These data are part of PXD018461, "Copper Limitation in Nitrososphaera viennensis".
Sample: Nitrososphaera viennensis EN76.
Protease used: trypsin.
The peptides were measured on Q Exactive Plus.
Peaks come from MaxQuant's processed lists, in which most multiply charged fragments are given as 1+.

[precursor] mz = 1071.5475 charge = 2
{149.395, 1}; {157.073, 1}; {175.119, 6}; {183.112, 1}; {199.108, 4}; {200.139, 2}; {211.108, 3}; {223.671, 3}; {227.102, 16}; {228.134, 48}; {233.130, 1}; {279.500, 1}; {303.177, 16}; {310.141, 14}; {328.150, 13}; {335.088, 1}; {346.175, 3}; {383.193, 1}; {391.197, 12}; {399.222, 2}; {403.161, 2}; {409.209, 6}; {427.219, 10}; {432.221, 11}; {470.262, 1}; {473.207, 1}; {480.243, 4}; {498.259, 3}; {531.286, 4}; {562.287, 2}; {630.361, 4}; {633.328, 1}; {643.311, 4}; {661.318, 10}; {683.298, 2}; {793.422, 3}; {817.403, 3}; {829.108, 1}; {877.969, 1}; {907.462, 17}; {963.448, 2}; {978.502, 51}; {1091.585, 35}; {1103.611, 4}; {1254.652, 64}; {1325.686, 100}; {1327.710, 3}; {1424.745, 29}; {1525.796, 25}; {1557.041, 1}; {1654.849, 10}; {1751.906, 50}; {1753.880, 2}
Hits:
- LNYPETVAYIANYVVEGAR | 0.99
PTMs: none | Molecular formula: C98H148N24O30 | Calculated mass: 2141.0793 Da | Backbone bonds with an ion: 16 of 18 | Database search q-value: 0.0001 | Protein: Urease subunit gamma (ureA1, A0A060HRA1)
Fragment annotation:
1325.686 y12
1254.652 y11
978.502 y9
1751.906 y16
228.134 b2
1091.585 y10
1424.745 y13
1525.796 y14
907.462 y8
303.177 y3
227.102 internal PE
310.141 internal PET-H2O
328.150 internal PET
391.197 b3
432.221 y4
427.219 internal PETV
661.318 internal PETVAY
1654.849 y15
175.119 y1
199.108 internal PE-CO
531.286 y5
630.361 y6
498.259 internal PETVA
793.422 y7
211.108 b2-NH3
817.403 b7
200.139 a2